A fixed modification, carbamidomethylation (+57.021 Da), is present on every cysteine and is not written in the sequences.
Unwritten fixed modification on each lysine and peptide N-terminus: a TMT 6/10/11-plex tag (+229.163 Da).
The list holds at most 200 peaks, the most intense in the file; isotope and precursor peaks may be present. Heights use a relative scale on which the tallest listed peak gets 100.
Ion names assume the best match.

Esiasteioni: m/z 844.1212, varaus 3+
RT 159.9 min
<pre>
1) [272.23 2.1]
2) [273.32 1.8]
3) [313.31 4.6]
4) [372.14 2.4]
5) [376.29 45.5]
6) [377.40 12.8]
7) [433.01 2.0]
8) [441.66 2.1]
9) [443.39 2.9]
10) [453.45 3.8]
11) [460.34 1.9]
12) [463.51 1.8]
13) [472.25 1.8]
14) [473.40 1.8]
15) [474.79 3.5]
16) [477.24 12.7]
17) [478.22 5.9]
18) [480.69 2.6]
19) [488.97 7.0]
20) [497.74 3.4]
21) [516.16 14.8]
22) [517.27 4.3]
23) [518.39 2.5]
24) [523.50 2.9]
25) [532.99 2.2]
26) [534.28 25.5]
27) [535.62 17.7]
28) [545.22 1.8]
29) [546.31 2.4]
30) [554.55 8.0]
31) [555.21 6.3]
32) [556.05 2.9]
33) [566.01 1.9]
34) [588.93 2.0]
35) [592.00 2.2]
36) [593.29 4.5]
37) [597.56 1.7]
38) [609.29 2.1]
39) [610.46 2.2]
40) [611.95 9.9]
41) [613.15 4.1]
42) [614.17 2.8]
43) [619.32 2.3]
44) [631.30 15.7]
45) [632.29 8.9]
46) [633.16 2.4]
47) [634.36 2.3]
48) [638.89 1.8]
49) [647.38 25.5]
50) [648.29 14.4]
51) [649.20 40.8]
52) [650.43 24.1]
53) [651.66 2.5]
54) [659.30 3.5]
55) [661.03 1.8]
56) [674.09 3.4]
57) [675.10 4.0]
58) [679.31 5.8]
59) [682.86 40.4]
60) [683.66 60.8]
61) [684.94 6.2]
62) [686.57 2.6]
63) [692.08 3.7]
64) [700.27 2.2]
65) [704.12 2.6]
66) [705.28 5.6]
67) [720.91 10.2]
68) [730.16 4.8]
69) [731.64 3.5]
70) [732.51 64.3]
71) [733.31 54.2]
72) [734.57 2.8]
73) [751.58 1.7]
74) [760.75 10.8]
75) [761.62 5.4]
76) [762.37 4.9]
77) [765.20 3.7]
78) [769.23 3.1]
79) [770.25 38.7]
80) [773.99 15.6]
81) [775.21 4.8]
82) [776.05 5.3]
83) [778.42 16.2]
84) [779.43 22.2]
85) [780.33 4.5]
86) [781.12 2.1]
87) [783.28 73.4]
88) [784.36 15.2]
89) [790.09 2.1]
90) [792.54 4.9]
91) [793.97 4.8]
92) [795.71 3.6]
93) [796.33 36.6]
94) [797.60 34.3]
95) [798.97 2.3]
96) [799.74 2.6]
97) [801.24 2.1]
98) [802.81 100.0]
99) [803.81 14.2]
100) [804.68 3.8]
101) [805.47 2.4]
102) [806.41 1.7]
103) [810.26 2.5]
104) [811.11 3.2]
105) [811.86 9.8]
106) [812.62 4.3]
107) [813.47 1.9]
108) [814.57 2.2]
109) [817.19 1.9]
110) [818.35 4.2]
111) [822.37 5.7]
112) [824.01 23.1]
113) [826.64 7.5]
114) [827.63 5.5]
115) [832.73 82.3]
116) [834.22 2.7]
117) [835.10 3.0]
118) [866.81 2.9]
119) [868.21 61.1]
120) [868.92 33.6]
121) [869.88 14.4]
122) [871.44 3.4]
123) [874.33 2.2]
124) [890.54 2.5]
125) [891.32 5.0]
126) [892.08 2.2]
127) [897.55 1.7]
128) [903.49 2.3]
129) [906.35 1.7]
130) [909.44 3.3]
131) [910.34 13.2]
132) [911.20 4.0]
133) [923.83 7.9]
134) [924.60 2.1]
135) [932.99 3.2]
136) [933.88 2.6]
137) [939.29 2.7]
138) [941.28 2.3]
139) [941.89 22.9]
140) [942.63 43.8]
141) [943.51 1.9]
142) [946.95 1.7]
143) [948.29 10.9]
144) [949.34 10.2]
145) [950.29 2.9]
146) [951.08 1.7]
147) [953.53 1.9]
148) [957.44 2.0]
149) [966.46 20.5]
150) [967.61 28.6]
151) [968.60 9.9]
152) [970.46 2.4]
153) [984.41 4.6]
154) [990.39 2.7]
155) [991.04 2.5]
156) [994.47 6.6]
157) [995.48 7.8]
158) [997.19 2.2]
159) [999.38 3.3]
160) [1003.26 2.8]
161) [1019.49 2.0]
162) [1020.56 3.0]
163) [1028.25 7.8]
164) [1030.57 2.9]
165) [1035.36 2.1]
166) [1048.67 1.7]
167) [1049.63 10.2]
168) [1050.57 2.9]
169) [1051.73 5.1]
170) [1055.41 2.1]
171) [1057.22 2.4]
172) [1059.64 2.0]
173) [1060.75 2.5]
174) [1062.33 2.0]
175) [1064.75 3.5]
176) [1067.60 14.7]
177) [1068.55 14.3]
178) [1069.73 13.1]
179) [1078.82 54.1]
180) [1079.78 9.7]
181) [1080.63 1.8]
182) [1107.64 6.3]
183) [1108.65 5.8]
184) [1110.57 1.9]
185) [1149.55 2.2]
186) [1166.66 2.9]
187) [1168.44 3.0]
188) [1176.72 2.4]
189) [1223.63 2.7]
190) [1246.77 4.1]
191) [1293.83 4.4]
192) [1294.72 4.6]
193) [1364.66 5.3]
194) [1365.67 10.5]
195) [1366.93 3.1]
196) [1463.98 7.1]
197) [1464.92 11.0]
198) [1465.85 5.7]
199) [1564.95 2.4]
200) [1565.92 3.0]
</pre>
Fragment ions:
y1: 376.29
y2: 477.24
y3: 534.28
y4: 649.20
y5: 796.33
y6: 909.44
y7: 966.46
y8: 1067.60
y9: 1166.66
y10^2: 619.32
b3: 545.22
b4: 659.30
b5: 822.37
b7: 994.47
b9^2: 611.95
b10^2: 647.38
b11: 1364.66
b11^2: 682.86
b12^2: 732.51
b13^2: 783.28
b14^2: 811.86
b15^2: 868.21
b16^2: 941.89
y5-18: 778.42
y5-17: 779.43
b13-18^2: 773.99
y4-18 or a4: 631.30
y1 13C: 377.40
y5-17 13C: 780.33
Proposed sequence: DVTNYTALDAAVTGLFDGTK - 99%
PTMs: only the fixed ones
Precursor error: +2.0 ppm
Intensity explained: 33%
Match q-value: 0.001
Protein: 3-ketodihydrosphingosine reductase (PAPYR_7502, A0ABQ8UCV7)
Location: 212-231
Residues the ladder does not order: D1-T3, T6-A7, L8-D9

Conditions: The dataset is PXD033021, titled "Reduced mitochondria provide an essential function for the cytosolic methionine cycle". Sample from Paratrimastix pyriformis. Conditions of this sample: material: cells; tmt channels: differential centrifugation subcellular fractions (LOPIT). The proteins were cleaved with trypsin. MS2 spectra: CID, acquired on Orbitrap Fusion. Fragments were measured at unit resolution, so match them within 0.5 m/z.